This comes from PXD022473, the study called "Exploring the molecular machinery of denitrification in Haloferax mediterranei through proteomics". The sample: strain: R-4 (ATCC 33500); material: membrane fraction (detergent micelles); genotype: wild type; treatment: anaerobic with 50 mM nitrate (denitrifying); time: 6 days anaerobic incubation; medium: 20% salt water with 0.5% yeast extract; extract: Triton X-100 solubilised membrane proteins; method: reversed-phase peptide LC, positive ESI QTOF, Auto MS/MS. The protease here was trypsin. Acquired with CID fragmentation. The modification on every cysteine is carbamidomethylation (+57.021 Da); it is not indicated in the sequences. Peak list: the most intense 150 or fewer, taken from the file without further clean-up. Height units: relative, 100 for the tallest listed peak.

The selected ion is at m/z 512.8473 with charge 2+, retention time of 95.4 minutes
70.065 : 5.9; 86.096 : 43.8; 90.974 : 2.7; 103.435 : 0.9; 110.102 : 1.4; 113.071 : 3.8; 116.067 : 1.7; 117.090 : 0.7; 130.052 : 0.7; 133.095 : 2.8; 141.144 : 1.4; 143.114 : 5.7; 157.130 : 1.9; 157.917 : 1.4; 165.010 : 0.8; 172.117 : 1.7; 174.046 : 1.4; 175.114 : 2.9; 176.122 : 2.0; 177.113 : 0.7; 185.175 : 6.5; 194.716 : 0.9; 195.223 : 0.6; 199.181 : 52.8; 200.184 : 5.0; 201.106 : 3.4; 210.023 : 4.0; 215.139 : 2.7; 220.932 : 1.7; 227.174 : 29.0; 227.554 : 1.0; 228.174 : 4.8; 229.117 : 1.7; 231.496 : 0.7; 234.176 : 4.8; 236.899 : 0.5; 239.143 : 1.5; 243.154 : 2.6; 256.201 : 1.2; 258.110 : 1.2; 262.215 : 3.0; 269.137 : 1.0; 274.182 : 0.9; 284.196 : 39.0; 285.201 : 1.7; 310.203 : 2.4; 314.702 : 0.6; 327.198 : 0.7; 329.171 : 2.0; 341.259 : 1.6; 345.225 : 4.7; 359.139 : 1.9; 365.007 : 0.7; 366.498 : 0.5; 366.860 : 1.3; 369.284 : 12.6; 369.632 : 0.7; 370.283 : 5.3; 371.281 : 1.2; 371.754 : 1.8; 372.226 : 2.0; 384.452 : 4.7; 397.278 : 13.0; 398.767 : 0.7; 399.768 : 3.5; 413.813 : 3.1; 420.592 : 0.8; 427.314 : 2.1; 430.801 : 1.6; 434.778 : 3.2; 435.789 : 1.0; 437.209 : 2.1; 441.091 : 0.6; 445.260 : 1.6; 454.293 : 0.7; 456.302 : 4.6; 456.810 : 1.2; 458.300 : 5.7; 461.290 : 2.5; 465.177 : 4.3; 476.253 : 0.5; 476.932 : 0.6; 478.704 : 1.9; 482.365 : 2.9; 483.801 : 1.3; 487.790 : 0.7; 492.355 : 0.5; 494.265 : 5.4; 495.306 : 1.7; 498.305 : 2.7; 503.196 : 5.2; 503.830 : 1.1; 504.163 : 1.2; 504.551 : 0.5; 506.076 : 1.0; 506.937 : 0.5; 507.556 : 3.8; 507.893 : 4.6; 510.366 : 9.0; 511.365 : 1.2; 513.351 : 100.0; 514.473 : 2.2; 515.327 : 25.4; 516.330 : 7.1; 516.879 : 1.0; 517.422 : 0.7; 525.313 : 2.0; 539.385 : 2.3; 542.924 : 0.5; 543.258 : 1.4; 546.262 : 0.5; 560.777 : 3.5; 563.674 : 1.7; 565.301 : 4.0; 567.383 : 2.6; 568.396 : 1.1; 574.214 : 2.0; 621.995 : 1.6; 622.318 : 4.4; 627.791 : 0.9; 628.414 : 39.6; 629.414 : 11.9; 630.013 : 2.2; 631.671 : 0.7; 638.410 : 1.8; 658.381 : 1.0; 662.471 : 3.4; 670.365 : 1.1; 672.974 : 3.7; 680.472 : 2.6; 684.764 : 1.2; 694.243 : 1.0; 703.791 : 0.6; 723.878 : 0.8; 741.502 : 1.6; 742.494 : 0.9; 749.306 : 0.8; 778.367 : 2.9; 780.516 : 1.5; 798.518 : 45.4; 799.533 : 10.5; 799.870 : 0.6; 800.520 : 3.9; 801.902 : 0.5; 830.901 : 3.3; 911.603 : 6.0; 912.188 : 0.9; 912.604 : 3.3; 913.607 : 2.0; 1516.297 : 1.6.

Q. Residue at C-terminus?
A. Arginine [R].

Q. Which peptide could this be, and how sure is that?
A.
* LLGILGLAVR - confident, 99%

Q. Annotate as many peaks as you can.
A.
imm(L/I)	86.096
a2	199.181
a2 13C	200.184
b2	227.174
a3	256.201
y2	274.182
b3	284.196
b3 13C	285.201
y3	345.225
a4	369.284
b4	397.278
y8^2+	399.768
y9^2+	456.302
y4	458.300
b5-18	492.355
y5-17	498.305
b5	510.366
b5 13C	511.365
y5	515.327
y5 13C	516.330
b6	567.383
y6	628.414
y6 13C	629.414
b7-18	662.471
b7	680.472
y7	741.502
y8	798.518
y9	911.603
y9 13C	912.604
y9 13C2	913.607